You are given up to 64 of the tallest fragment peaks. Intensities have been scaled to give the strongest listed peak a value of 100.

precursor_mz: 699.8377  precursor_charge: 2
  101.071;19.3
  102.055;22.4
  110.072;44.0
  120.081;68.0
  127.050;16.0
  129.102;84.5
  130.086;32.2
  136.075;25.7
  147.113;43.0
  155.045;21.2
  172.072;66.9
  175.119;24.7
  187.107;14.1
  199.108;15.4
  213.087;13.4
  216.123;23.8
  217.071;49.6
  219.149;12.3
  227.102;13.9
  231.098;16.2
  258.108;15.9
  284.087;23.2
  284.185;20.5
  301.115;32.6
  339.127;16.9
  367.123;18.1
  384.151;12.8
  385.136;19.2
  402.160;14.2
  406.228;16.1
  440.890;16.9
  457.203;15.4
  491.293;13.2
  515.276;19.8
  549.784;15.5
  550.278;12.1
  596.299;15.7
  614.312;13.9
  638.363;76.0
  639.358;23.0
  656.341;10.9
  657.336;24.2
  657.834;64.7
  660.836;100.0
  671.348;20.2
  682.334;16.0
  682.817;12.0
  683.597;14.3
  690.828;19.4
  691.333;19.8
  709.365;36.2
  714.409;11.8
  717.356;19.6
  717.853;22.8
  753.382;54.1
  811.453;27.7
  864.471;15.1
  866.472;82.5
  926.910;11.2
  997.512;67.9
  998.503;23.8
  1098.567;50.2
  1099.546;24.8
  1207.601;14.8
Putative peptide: GNETMLDFRTSK
Reliability: 99%
Precursor error: -0.0 ppm; Bond coverage: 8 of 11; Source protein: Transcription initiation factor TFIID subunit 5 (Taf5, Q8C092)
Marked peaks: 129.102 y1-H2O | 866.472 y7 | 638.363 y5 | 120.081 immonium F | 997.512 y8 | 172.072 b2 | 753.382 y6 | 1098.567 y9 | 147.113 y1 | 301.115 b3 | 130.086 y1-NH3 | 284.087 b3-NH3 | 102.055 immonium E | 155.045 b2-NH3 | 691.333 prec-H2O++ M+1 | 690.828 prec-H2O++ | 385.136 b4-NH3 | 231.098 internal ET | 549.784 y9++ | 402.160 b4 | 213.087 internal ET-H2O | 491.293 y4 | 384.151 b4-H2O

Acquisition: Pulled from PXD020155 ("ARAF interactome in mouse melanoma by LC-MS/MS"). The biological material was derived from Mus musculus. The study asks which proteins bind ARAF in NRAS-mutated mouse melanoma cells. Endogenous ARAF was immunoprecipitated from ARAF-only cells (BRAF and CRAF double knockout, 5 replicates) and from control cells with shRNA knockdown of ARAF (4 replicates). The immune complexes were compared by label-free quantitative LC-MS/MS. Conditions of this sample: strain: NRAS-mutated mouse melanoma cells; material: cultured melanoma cells; medium: HAM F-12 with 10% fetal bovine serum; extract: anti-ARAF immunoprecipitation, on-bead tryptic digest. Proteolysis: trypsin. For these measurements the instrument was Q Exactive HF-X and fragmentation was done by HCD.